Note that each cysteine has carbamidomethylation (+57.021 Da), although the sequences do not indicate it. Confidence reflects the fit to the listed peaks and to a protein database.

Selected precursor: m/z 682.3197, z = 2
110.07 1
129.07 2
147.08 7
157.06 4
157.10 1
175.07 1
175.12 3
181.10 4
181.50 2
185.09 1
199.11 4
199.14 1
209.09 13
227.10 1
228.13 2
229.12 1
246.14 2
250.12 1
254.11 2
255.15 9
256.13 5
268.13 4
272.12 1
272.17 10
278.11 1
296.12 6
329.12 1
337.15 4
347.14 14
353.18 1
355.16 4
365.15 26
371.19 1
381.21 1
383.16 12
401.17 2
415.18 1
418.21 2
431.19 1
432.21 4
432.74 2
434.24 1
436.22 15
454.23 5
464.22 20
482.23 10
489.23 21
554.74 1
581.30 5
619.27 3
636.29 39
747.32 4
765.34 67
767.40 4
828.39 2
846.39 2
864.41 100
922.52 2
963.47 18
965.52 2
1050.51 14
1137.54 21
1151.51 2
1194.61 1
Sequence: EPSSVVEFGCPR (99%)
Modifications: only the fixed ones; Chemical formula: C58H90N16O20S; Theoretical neutral mass: 1362.6238 Da; Precursor mass error: +0.8 ppm; Intensity explained: 73%; Backbone bonds with an ion: 10 of 11; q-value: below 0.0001; Protein match: SAG-related sequence SRS44 (SRS44, S8EZL1); Location: 1733-1744; Neutral mass: 1362.625 Da; Residues whose order the peaks leave open: E1-P2
Annotated peaks: 175.12 [y1], 272.17 [y2], 432.21 [y3], 489.23 [y4], 636.29 [y5], 765.34 [y6], 864.41 [y7], 963.47 [y8], 1050.51 [y9], 1137.54 [y10], 227.10 [b2], 401.17 [b4], 255.15 [y2-17], 415.18 [y3-17], 619.27 [y5-17], 747.32 [y6-18], 846.39 [y7-18], 209.09 [b2-18], 296.12 [b3-18], 383.16 [b4-18], 482.23 [b5-18], 581.30 [b6-18], 199.11 [a2], 147.08 [internal SS-28], 157.06 [internal SS-18], 175.07 [internal SS], 185.09 [internal PS], 199.14 [internal VV], 229.12 [internal VE], 254.11 [internal PSS-18], 272.12 [internal PSS], 371.19 [internal PSSV]

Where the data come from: Biological source: Toxoplasma gondii ME49. Sample conditions: strain: ME49; extract: in-gel tryptic digest. Cleavage enzyme: trypsin. These spectra were measured on Orbitrap Eclipse.